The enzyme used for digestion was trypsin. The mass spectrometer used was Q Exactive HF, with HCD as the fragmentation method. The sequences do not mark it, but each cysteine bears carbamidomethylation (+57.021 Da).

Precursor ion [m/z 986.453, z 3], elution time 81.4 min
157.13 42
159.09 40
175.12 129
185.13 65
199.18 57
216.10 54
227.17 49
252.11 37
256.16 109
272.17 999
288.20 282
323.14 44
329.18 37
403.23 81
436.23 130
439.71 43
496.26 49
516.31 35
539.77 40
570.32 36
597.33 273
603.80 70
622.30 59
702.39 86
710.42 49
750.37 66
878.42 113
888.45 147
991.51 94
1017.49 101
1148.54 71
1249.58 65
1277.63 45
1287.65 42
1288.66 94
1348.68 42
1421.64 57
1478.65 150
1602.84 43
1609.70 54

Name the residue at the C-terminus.
Arginine (R)

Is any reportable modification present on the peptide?
No modification to report.

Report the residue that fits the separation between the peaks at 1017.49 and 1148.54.
Difference 131.05, in line with methionine (M) (residue mass 131.04).

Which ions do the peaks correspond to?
{"175.12": "y(1)", "288.20": "y(2)", "403.23": "y(3)", "516.31": "y(4)", "702.39": "y(5)", "888.45": "y(7)", "1017.49": "y(8)", "1148.54": "y(9)", "1249.58": "y(10)", "1421.64": "y(12)", "1478.65": "y(13)", "1609.70": "y(14)", "252.11": "b(2)", "323.14": "b(3)", "436.23": "b(4)", "622.30": "b(5)", "750.37": "b(6)", "878.42": "b(7)", "439.71": "b(7)²⁺", "991.51": "b(8)", "496.26": "b(8)²⁺", "539.77": "b(9)²⁺", "603.80": "b(11)²⁺", "1277.63": "b(12)", "1348.68": "b(13)", "157.13": "AI-CO internal", "185.13": "AI internal", "216.10": "SAG internal", "329.18": "QIS internal", "159.09": "W immonium"}

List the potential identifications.
  HNAIWQQISAGAAMGGDTMEGEWIDLR | 99%
Further peaks fit a co-eluting peptide: ILQTNITDDFVIPLDPR, 2+, precursor 985.53. Ions: b(2) 227.17, y(2) 272.17, b(5) 570.32, y(5) 597.33, y(6) 710.42, y(11) 1287.65